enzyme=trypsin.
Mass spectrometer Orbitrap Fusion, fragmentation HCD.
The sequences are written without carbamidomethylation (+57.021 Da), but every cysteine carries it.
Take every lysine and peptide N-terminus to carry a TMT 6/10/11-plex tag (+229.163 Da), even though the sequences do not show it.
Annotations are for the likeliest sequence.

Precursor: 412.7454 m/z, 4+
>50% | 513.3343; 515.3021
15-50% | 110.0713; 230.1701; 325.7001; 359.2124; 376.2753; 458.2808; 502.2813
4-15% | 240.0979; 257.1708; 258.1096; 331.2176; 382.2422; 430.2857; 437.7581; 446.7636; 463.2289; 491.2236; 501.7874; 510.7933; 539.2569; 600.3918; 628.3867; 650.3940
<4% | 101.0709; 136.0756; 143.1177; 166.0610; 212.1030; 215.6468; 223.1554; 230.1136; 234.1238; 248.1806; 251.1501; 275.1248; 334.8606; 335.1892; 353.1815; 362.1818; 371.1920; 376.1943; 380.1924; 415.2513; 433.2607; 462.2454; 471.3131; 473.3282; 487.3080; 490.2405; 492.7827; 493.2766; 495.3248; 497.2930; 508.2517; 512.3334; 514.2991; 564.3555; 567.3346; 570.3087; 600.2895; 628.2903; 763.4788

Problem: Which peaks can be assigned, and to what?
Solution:
376.28 → y1 +K
513.33 → y2 +H
257.17 → y2^2
650.39 → y3 +H
325.70 → y3^2
763.48 → y4 +I
382.24 → y4^2
446.76 → y5^2 +E
510.79 → y6^2 +Q
567.33 → y7^2 +I
359.21 → b1 +E
458.28 → b2 +V
515.30 → b3 +G
628.39 → b4 +I
495.32 → y2-H2O
437.76 → y5-H2O^2
501.79 → y6-H2O^2
502.28 → y6-NH3^2
497.29 → b3-H2O
331.22 → a1
430.29 → a2
487.31 → a3
600.39 → a4
223.16 → IH-CO internal
230.11 → QE-CO internal
240.10 → QE-H2O internal
251.15 → IH internal
258.11 → QE internal
275.12 → HH internal
353.18 → IQE-H2O internal
362.18 → EIH-H2O internal
371.19 → IQE internal
380.19 → EIH internal
508.25 → QEIH internal
101.07 → imm Q
110.07 → imm H
230.17 → intact tag

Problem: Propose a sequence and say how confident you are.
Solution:
1. EVGIQEIHHK - 0.99

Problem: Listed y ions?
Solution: y1, y2, y3, y4, y5, y6 and y7.

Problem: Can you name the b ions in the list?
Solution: b1, b2, b3 and b4.

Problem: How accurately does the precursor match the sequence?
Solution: The error is +0.9 ppm, given a calculated m/z of 412.7450.

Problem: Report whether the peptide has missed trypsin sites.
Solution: The peptide contains none.